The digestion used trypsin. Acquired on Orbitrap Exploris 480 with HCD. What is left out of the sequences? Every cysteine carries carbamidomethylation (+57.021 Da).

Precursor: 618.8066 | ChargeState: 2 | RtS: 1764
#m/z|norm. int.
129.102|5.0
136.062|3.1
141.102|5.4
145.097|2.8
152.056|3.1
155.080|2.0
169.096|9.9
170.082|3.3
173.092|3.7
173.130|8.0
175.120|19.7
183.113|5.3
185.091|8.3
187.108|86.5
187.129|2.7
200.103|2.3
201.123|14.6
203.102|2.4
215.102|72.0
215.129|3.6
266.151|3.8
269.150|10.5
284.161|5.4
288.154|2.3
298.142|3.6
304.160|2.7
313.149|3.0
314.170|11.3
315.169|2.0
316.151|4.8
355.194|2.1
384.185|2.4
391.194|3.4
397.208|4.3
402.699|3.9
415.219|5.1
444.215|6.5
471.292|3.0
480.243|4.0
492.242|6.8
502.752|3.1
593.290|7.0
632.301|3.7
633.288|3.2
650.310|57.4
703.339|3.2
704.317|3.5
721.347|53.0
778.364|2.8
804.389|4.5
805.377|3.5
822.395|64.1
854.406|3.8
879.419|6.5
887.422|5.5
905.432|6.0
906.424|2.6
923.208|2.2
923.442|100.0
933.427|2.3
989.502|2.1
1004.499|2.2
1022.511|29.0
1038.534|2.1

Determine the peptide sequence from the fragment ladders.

The neutral mass of the precursor (m/z 618.8066, 2+) is 1235.599 Da.

y series, reading in from the C-terminus, initial value water plus a proton (19.018):
y1 175.120: +156.102 = R
y2 304.160: +129.040 = E
y3 391.194: +87.034 = S
y4 492.242: +101.048 = T
y5 593.290: +101.048 = T
y6 650.310: +57.020 = G
y7 721.347: +71.037 = A
y8 822.395: +101.048 = T
y9 923.442: +101.047 = T
y10 1022.511: +99.069 = V
From the final y ion to the whole peptide (MH+): 214.09 = a mass that would fit D + V

Here is the b series, read from the N-terminus and starting from a proton (1.007):
b2 215.102: +214.095 = a mass that would fit D + V
b3 314.170: +99.068 = V
b4 415.219: +101.049 = T

Partial sequence: [214.095 Da]VTTAGTTSER.

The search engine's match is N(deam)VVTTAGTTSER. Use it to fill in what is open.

214.095 Da is N(deam)V, whose residues add up to 214.095.
Peptide mass: 1235.599 Da (calculated).

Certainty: confident, 98%
Peaks accounted for:
175.120 y1
304.160 y2
391.194 y3
492.242 y4
593.290 y5
650.310 y6
721.347 y7
822.395 y8
923.442 y9
1022.511 y10
215.102 b2
314.170 b3
415.219 b4
632.301 y6-H2O
633.288 y6-NH3
703.339 y7-H2O
704.317 y7-NH3
804.389 y8-H2O
402.699 y8-H2O++
905.432 y9-H2O
906.424 y9-NH3
1004.499 y10-H2O
502.752 y10-H2O++
397.208 b4-H2O
187.108 a2
145.097 TA-CO internal
155.080 TA-H2O internal
173.092 TA internal
173.130 VT-CO internal
183.113 VT-H2O internal
185.091 TT-H2O internal
201.123 VT internal
203.102 TT internal